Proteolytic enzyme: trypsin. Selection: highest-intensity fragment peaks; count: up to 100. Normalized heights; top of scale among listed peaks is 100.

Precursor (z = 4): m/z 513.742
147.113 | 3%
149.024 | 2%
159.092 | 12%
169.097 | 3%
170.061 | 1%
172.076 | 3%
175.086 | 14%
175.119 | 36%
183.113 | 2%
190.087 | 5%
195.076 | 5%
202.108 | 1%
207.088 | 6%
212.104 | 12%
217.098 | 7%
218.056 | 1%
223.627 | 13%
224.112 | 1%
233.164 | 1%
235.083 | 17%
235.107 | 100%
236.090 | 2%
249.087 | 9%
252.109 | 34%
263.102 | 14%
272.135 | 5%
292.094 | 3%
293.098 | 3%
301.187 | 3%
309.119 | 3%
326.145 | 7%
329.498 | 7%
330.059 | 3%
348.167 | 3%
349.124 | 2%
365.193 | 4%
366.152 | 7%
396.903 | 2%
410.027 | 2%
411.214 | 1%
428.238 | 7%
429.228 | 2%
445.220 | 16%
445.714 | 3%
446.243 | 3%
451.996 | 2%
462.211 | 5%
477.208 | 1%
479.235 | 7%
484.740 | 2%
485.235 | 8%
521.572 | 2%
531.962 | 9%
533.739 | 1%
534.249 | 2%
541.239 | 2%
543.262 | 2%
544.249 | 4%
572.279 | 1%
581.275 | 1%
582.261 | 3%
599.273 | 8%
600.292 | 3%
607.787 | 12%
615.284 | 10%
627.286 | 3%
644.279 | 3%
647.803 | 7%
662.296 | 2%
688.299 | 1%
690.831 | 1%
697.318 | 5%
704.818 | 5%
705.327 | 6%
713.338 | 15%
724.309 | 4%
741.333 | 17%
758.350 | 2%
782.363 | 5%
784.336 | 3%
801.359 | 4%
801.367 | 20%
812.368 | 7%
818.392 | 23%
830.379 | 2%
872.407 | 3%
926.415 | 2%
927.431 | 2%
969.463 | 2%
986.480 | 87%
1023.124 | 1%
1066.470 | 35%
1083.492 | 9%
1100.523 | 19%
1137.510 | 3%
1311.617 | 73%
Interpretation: DFLNHNPNNPAWADRDR, almost certain
Stretches of unproven order: D1-F2, L3-H5, W12-D14, R15-D16
Matched peaks: 159.09: imm W; 169.10: internal PA; 175.12: y1; 212.10: internal NP; 223.63: y3^2+; 235.11: a2; 252.11: internal NH; 263.10: b2; 272.14: y2-H2O; 326.15: internal NPN; 329.50: y8^3+; 365.19: internal LNH; 366.15: internal NHN; 428.24: y3-H2O; 445.22: y7^2+; 446.24: y3; 479.24: internal LNHN; 484.74: y8-H2O^2+; 485.24: y8-NH3^2+; 533.74: b9^2+; 541.24: internal PAWAD; 543.26: y4-H2O; 544.25: y4-NH3; 582.26: b10^2+; 599.27: y10-NH3^2+; 607.79: y10^2+; 615.28: y5-NH3; 627.29: b5; 647.80: y11-NH3^2+; 704.82: y12-NH3^2+; 713.34: y12^2+; 724.31: b6-NH3; 741.33: b6; 801.37: y6-NH3; 818.39: y6; 830.38: y14-NH3^2+; 872.41: y7-NH3; 969.46: y8-NH3; 986.48: y8; 1066.47: b9; 1083.49: y9-NH3; 1100.52: y9; 1311.62: y11